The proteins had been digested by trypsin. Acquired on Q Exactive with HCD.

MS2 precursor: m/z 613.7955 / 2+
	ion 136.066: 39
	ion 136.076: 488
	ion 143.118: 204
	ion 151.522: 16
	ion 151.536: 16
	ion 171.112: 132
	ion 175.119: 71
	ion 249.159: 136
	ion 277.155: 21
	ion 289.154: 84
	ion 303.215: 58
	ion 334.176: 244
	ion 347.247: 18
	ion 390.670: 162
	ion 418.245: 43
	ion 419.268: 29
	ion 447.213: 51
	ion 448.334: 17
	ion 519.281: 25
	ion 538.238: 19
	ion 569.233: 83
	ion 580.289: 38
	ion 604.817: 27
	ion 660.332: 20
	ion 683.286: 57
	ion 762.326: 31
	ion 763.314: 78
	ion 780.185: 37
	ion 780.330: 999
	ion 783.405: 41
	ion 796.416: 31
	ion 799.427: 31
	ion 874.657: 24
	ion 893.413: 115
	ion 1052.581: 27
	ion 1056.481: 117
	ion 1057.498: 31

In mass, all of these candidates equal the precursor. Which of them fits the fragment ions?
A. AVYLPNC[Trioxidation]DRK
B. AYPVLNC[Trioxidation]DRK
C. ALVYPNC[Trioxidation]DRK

Choice A, AVYLPNC[Trioxidation]DRK.

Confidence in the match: fairly confident
Peaks accounted for: y6 = 780.33, immonium Y = 136.08, b3 = 334.18, a2 = 143.12, y6(2+) = 390.67, YL-CO internal = 249.16, b2 = 171.11, y8 = 1056.48, y7 = 893.41, y4 = 569.23, y6-NH3 = 763.31, y2 = 303.22, y5 = 683.29, y7(2+) = 447.21, y3 = 418.25, y6-H2O = 762.33, YL internal = 277.16